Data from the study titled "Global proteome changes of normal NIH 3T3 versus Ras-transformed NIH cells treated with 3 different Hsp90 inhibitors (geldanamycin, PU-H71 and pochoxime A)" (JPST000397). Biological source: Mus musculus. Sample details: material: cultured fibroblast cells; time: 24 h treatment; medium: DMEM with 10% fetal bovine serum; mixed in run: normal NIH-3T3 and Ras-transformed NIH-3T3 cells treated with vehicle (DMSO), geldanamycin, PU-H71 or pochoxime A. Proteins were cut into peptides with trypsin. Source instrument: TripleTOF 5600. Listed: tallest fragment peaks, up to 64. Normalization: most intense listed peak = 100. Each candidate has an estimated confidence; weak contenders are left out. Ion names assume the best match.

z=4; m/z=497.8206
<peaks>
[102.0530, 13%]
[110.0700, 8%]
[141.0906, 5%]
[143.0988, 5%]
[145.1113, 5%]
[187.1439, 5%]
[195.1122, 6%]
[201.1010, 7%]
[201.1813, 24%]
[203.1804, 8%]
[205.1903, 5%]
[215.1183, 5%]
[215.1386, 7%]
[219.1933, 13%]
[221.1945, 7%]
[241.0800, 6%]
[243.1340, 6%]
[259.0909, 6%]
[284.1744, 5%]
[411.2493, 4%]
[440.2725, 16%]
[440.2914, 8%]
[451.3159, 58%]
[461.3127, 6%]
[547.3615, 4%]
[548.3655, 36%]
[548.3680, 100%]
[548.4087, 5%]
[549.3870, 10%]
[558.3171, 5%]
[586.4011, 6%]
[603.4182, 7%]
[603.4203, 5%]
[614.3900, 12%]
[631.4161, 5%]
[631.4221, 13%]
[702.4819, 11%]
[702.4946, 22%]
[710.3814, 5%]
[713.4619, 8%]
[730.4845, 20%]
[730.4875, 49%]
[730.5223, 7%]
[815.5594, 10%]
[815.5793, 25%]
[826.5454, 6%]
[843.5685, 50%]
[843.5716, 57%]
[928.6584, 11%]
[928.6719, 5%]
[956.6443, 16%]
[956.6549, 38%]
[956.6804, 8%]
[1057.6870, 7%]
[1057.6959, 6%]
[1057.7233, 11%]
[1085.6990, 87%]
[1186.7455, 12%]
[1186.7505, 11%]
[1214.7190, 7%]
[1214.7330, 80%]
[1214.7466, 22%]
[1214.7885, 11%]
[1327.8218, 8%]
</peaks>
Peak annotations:
215.1386 → LE-28 internal
241.0800 → EE-18 internal
243.1340 → LE internal
259.0909 → EE internal
451.3159 → y1
461.3127 → b1
548.3680 → y2
603.4203 → a3
614.3900 → b3-17
631.4221 → b3
702.4946 → a4
713.4619 → b4-17
730.4875 → b4
815.5793 → a5
826.5454 → b5-17
843.5716 → b5
928.6584 → a6
956.6549 → b6
1057.6959 → a7
1085.6990 → b7
1186.7455 → a8
1214.7466 → b8
1327.8218 → b9
Hits:
1. (+304.21)-RGIVLLEELLPK(+304.21) (secure)
Elemental formula: C78[13C]14H162N22[15N]2O23 | Calculated mass: 1987.2655 Da | Mass error: -6.1 ppm | Bond coverage: 10 of 11 | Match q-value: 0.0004 | Protein match: Mitochondrial fission 1 protein (Fis1, Q9CQ92) | Protein positions: 53-64 | Species: Mus musculus | Order not shown by the fragments: G2-I3